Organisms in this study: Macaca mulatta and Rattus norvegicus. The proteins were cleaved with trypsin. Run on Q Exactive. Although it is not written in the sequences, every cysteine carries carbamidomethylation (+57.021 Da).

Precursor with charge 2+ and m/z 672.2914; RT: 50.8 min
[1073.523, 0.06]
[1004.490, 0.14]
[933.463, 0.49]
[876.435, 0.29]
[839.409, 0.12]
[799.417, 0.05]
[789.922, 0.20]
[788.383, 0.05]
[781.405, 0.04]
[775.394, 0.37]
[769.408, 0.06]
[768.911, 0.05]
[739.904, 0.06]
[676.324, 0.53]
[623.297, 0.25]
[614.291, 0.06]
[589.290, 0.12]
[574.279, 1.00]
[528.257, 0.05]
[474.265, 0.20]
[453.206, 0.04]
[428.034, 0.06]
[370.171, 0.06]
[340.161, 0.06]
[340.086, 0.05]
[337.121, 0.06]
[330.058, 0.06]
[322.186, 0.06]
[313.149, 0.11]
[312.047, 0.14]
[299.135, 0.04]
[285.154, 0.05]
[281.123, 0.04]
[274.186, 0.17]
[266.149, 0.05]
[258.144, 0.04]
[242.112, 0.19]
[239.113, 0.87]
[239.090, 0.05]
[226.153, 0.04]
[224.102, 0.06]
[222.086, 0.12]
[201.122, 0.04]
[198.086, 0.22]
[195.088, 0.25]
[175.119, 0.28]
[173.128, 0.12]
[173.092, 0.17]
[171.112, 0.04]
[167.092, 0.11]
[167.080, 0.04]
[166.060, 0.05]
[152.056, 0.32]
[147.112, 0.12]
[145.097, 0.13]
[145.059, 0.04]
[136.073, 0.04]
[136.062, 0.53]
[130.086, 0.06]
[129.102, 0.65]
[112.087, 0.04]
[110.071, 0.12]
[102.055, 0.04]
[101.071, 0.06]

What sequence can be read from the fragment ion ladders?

Since the precursor at m/z 672.2914 has charge 2+, its neutral mass is 1342.568 Da.

Reading from the C-terminal end, the y series starts at water plus a proton (19.018):
y1 175.119: +156.101 = R
y2 274.186: +99.067 = V
y4 474.265: +200.079 = a gap that may be A + E (this step gives no order)
y5 589.290: +115.025 = D
y6 676.324: +87.034 = S
y7 775.394: +99.070 = V
y8 876.435: +101.041 = T
y9 933.463: +57.028 = G
y10 1004.490: +71.027 = A
Mass difference, last y ion to MH+: 339.09 = a gap, not read here

With a proton (1.007) as the starting point, the b ladder from the N-terminus reads:
b2 173.092: +172.085 = a gap that may be A + T (this step gives no order)
b3 340.086: +166.994 = S(+79.97)

What the steps support is [172.085 Da]S(+79.97)AGTVSD[200.079 Da]VR; they leave the rest open.

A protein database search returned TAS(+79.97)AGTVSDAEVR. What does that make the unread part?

172.085 = TA (calculated 172.085)
200.079 = AE (calculated 200.080)
Whole peptide: calculated 1342.577 Da, measured 1342.568.

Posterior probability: 90%
Assignments: {"y(1)+": 175.119, "y(2)+": 274.186, "y(4)+": 474.265, "y(5)+": 589.290, "y(6)+": 676.324, "y(7)+": 775.394, "y(8)+": 876.435, "y(9)+": 933.463, "y(10)+": 1004.490, "b(2)+": 173.092, "b(3)+": 340.086, "y(11)-H3PO4+": 1073.523, "b(3)-H3PO4+": 242.112, "b(4)-H3PO4+": 313.149, "b(5)-H3PO4+": 370.171, "a(2)+": 145.097, "prec-H3PO4++": 623.297, "int(GTV)": 258.144, "Imm-E": 102.055, "Imm-R-NH3": 112.087}